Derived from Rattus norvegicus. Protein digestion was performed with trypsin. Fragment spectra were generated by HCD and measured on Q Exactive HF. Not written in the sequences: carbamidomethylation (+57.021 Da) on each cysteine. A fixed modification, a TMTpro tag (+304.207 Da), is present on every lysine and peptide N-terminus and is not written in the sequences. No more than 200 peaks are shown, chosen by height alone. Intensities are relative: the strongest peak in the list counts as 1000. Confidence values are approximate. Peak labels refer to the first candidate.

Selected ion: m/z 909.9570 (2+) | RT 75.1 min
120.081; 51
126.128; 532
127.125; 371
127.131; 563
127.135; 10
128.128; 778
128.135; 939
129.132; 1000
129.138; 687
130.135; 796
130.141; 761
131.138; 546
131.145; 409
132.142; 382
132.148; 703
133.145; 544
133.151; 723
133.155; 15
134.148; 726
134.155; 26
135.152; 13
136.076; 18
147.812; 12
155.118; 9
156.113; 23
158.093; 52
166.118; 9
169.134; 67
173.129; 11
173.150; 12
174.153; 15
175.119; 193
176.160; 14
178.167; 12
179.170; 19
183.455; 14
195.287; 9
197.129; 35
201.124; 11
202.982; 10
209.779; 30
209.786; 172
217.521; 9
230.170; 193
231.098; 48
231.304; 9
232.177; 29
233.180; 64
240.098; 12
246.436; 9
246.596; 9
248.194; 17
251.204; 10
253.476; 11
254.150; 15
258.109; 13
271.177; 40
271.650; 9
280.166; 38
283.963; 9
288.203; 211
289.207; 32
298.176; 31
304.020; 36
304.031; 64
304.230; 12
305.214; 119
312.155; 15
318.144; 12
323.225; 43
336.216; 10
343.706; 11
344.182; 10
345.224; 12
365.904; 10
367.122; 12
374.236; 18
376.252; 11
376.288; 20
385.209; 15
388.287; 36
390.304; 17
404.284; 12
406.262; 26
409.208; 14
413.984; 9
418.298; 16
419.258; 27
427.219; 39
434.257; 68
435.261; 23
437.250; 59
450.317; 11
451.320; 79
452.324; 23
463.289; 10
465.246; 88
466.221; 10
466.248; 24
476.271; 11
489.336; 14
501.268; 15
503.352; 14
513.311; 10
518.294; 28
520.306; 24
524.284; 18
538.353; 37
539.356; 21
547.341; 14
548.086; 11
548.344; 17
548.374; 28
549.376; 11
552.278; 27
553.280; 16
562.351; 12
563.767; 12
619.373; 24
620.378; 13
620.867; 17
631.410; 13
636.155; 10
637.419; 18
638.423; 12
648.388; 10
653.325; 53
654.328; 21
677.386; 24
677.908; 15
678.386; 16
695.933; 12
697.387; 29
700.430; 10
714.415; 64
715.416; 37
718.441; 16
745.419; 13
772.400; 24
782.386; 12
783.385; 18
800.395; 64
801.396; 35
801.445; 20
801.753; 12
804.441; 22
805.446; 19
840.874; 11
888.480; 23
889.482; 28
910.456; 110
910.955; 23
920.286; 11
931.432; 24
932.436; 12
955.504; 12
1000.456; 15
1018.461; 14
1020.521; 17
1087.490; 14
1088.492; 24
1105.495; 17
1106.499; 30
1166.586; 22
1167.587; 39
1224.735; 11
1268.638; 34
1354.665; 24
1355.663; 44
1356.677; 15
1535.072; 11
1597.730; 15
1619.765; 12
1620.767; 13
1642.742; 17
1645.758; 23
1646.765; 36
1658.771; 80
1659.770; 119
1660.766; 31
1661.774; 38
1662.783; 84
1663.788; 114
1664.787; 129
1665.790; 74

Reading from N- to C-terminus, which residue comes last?
R, arginine.

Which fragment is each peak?
y1+ +R 175.119, y2+ +L 288.203, y4+ +TE 518.294, y6+ +PV 714.415, y7+ +S 801.445, y8+ +S 888.480, y10+ +FM 1166.586, y12+ +ST 1354.665, b1+ +C 465.246, b2+ +S 552.278, b3+ +T 653.325, b4+ +F 800.395, b5+ +M 931.432, b6+ +S 1018.461, b7+ +S 1105.495, y1-NH3+ 158.093, y2-NH3+ 271.177, y4-NH3+ 501.268, y6-NH3+ 697.387, b4-H2O+ 782.386, b6-H2O+ 1000.456, b7-H2O+ 1087.490, a1+ 437.250, a2+ 524.284, a4+ 772.400, int PVT-H2O 280.166, int PVT 298.176, int TEL 344.182, int SPVT 385.209, int PVTE 427.219, Imm-F 120.081, cleaved tag 305.214, reporter 126.128, reporter 127.125, reporter 127.131, reporter 127.135, reporter 128.128, reporter 128.135, reporter 129.132, reporter 129.138, reporter 130.135, reporter 130.141, reporter 131.138, reporter 131.145, reporter 132.142, reporter 132.148, reporter 133.145, reporter 133.151, reporter 133.155, reporter 134.148, reporter 134.155, reporter 135.152, y2+ M+1 289.207, b1+ M+1 466.248, b2+ M+1 553.280, b3+ M+1 654.328, y6+ M+1 715.416, b4+ M+1 801.396, b5+ M+1 932.436

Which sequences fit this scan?
CSTFMSSPVTELR (0.99)

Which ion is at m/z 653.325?
The peak at m/z 653.325 is b3+: the first 3 residues (CST), charge 1+.

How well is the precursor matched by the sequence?
The theoretical value, m/z 909.9561, yields a relative error of +1.0 ppm.